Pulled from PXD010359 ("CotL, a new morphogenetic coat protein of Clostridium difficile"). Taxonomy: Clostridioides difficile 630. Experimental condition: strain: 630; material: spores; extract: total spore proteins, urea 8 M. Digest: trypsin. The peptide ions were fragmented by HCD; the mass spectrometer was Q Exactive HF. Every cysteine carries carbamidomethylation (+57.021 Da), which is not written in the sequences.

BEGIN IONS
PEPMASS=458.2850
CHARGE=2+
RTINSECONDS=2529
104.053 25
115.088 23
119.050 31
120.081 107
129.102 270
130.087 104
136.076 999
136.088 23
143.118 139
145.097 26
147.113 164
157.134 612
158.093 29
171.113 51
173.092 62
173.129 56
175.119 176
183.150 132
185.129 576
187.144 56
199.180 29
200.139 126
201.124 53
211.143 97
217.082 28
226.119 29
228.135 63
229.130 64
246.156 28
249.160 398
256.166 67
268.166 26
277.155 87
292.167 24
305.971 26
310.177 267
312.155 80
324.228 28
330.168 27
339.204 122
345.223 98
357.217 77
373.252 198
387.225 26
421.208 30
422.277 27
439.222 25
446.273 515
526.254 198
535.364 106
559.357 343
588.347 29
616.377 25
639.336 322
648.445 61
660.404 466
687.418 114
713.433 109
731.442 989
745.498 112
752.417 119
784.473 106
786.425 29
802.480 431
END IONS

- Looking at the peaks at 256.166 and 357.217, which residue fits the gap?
  The gap comes to 101.051. The residue that fits is threonine (T), residue mass 101.048.

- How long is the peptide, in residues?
  Peptide length = 9 residues.

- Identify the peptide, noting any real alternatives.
  LAATITVAR (99%)

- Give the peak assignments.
  * 731.442 = y7+
* 157.134 = a2+
* 185.129 = b2+
* 446.273 = y4+
* 660.404 = y6+
* 802.480 = y8+
* 559.357 = y5+
* 175.119 = y1+
* 143.118 = internal-VA-CO
* 339.204 = b4-H2O+
* 713.433 = y7-H2O+
* 784.473 = y8-H2O+
* 345.223 = y3+
* 357.217 = b4+
* 256.166 = b3+
* 229.130 = y2-NH3+
* 173.092 = internal-AT
* 173.129 = internal-TV-CO
* 201.124 = internal-TV
* 171.113 = internal-VA
* 158.093 = y1-NH3+
* 246.156 = y2+
* 387.225 = internal-ATIT
* 145.097 = internal-AT-CO
Probable co-eluting peptide: YLISEYK/2 at m/z 458.24, with y1+ 147.113, b2+ 277.155, y2+ 310.177, y3+ 439.222, y4+ 526.254, y5+ 639.336, y6+ 752.417